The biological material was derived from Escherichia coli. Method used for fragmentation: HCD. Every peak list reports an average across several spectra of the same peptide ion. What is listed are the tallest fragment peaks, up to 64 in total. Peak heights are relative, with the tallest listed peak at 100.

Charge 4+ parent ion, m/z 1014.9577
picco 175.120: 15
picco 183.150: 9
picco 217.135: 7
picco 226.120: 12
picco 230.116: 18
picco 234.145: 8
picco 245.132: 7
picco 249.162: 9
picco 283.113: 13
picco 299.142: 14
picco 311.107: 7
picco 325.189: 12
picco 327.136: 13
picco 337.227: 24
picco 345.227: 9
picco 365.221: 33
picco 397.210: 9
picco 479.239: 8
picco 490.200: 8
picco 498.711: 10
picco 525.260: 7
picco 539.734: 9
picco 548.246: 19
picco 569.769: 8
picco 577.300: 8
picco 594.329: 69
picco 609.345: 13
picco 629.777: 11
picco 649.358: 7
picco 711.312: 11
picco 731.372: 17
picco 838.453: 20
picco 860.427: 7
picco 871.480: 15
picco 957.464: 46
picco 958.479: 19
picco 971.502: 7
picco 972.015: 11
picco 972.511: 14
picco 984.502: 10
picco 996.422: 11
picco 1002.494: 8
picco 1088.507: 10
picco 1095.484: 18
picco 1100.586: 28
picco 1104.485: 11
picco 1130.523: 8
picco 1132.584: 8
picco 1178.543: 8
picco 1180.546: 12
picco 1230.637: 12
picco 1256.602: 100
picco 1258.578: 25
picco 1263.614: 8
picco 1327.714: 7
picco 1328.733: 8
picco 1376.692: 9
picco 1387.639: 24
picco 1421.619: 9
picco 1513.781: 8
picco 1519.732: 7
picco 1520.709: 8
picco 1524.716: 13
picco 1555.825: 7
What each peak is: 1256.602 is y12, 957.464 is y9, 1387.639 is y13, 958.479 is y9 M+1, 548.246 is b9++, 1095.484 is b9, 731.372 is y7, 175.120 is y1, 299.142 is internal YY-CO, 1524.716 is y14, 327.136 is internal YY, 283.113 is a2, 1180.546 is y21++, 996.422 is b8, 711.312 is b11++, 629.777 is b10++, 1088.507 is y10, 498.711 is b8++, 539.734 is b9-NH3++, 1421.619 is b11, 345.227 is y3, 479.239 is y9++, 490.200 is b8-NH3++, 860.427 is y8, 311.107 is b2
Candidate: M[Oxidation]YGEKQENVYYYITTLNENYHMPAMPEGAEEGIR [90%]
Mods: oxidation on M1
Formula: C178H262N44O59S3
Matched intensity: 46%
Order not shown by the fragments: M1-Y2, G3-N8, Y12-I13, T14-Y20, P23-A24, G28-E31, G32-I33